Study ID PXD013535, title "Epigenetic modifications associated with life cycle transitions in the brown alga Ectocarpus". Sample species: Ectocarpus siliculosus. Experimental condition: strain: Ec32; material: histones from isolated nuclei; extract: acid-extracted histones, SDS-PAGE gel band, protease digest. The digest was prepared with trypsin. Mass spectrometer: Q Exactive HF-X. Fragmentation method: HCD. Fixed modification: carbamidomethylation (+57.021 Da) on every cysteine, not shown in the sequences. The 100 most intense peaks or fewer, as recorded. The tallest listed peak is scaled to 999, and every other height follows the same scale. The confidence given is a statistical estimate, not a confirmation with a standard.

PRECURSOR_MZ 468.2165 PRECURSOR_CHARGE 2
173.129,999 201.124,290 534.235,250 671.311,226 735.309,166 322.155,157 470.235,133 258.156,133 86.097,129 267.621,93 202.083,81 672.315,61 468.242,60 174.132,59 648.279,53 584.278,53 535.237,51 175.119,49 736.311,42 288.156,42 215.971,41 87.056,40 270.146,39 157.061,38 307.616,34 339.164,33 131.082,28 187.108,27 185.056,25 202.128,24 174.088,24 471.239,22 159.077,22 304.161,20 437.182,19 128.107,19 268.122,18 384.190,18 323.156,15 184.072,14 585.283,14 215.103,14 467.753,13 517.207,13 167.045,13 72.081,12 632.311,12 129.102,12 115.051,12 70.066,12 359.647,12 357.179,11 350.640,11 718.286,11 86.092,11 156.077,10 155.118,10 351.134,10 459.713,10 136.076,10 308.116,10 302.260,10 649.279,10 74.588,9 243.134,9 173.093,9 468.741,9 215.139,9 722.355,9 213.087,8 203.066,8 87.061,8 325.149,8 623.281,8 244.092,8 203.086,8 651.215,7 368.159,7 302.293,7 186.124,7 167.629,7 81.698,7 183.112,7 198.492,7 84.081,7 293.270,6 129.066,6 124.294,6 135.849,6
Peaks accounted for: 70.066: Imm-P | 86.097: Imm-L/I | 87.056: Imm-N | 173.129: a(2) | 174.088: internal-SN-CO | 174.132: a(2) 13C | 175.119: y(1) | 183.112: b(2)-H2O | 184.072: internal-SN-H2O | 201.124: b(2) | 202.083: internal-SN | 202.128: b(2) 13C | 203.086: internal-SN 13C | 213.087: internal-PD | 258.156: y(2)-CH4SO | 267.621: y(4)²⁺ | 268.122: y(4)²⁺ 13C | 270.146: b(3)-H2O | 288.156: b(3) | 322.155: y(2) | 323.156: y(2) 13C | 359.647: y(6)-NH3²⁺ | 368.159: y(6)²⁺ | 384.190: b(4)-H2O | 437.182: y(3) | 470.235: y(4)-CH4SO | 471.239: y(4)-CH4SO 13C | 517.207: y(4)-NH3 | 534.235: y(4) | 535.237: y(4) 13C | 584.278: y(5)-CH4SO | 585.283: y(5)-CH4SO 13C | 648.279: y(5) | 649.279: y(5) 13C | 671.311: y(6)-CH4SO | 672.315: y(6)-CH4SO 13C | 718.286: y(6)-NH3 | 735.309: y(6) | 736.311: y(6) 13C
Best match: SLSNPDM[+15.9949]R
Match confidence: secure, 99%
Other possibilities: none in contention
Chemical formula: C36H62N12O15S | Matched intensity: 83% | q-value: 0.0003 | Protein match: ATP-citrate synthase (Esi_0175_0014, D7FN48) | Organism: Ectocarpus siliculosus | Precursor neutral mass: 934.418 Da